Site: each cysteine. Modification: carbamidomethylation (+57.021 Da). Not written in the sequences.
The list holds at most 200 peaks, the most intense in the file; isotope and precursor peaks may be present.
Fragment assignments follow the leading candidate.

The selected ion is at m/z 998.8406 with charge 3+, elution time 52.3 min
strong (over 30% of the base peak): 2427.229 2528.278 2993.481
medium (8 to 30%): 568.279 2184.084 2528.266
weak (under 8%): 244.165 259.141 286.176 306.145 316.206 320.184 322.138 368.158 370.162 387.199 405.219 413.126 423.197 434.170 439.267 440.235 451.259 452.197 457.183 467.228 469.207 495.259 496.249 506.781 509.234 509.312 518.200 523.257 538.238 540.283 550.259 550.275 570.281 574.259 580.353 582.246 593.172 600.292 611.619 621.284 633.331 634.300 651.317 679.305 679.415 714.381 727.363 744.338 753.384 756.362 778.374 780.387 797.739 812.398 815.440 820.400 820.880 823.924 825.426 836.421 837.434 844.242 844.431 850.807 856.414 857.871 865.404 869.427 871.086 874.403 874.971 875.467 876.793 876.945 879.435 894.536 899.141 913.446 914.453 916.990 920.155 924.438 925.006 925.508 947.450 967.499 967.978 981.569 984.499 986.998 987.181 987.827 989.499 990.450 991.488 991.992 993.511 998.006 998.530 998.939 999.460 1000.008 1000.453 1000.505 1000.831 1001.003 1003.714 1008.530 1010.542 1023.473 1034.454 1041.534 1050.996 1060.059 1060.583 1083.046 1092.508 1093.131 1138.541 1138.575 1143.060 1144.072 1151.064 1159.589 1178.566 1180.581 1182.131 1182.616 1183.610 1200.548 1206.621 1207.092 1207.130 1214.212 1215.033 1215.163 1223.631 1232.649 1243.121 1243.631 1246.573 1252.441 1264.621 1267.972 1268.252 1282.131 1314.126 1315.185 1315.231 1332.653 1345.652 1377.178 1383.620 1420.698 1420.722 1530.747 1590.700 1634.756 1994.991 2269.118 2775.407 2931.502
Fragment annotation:
| m/z | ion |
|---|---|
| 244.17 | y2 +PK |
| 509.31 | y4 +HK |
| 580.35 | y5 +A |
| 679.42 | y6 +V |
| 1138.58 | y10 |
| 1420.72 | y13 +PQG |
| 825.43 | y15++ +TK |
| 874.97 | y16++ +V |
| 1994.99 | y18 +M[+15.9949]V |
| 1041.53 | y19++ +S |
| 2427.23 | y22 +PFT |
| 2528.28 | y23 +T |
| 1264.62 | y23++ |
| 368.16 | b3 +YGF |
| 467.23 | b4 +V |
| 568.28 | b5 +T |
| 812.40 | b7 +PF |
| 913.45 | b8 +T |
| 1246.57 | b11 +SM[+15.9949]V |
| 1345.65 | b12 +V |
| 836.42 | b15++ +TKP |
| 1051.00 | b19++ |
| 1178.57 | y11-NH3 |
| 989.50 | y18-NH3++ |
| 1083.05 | y20-H2O++ |
| 1232.65 | y23-CH4SO++ |
| 550.26 | b5-H2O |
| 984.50 | b18-H2O++ |
| 540.28 | a5 |
| 875.47 | y16++ iso1 |
Candidate: YGFVTPFTSM[+15.9949]VVTKPQGEDSQVAHKPK [90%]
Monoisotopic mass: 2993.4957 Da
Observed mass: 2993.500 Da

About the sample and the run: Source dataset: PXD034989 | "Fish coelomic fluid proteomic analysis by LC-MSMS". Digestion of the proteins employed trypsin. Instrument of acquisition: timsTOF Pro.